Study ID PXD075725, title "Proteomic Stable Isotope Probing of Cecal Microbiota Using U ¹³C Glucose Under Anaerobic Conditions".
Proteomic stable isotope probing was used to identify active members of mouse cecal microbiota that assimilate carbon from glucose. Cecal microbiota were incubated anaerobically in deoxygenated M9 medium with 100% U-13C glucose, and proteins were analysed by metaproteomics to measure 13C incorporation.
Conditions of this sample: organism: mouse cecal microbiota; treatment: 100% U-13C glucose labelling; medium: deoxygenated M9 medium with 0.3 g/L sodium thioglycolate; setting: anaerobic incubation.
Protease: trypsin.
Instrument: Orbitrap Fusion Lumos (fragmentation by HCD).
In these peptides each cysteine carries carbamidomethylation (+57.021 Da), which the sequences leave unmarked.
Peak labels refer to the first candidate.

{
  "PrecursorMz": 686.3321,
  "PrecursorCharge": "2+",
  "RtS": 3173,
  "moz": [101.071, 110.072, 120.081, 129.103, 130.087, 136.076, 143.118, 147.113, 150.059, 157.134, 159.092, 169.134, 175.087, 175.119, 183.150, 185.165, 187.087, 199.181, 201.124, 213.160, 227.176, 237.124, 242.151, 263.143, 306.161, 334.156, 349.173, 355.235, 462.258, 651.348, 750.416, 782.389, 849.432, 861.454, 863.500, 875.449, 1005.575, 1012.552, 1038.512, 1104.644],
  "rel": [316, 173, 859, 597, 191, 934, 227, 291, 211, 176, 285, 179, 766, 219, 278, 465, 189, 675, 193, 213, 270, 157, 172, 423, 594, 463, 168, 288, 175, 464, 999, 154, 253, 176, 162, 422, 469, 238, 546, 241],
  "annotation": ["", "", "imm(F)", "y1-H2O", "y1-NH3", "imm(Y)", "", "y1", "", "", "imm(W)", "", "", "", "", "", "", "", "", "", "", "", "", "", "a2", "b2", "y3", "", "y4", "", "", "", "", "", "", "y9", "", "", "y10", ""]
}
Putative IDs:
- FWYGGEGIISDK	90%
PTMs: none | Error: -0.7 ppm | Intensity explained: 39% | Backbone bonds with an ion: 5 of 11 | Precursor neutral mass: 1370.650 Da | Order taken from the database: F1-W2, G4-I8, S10-D11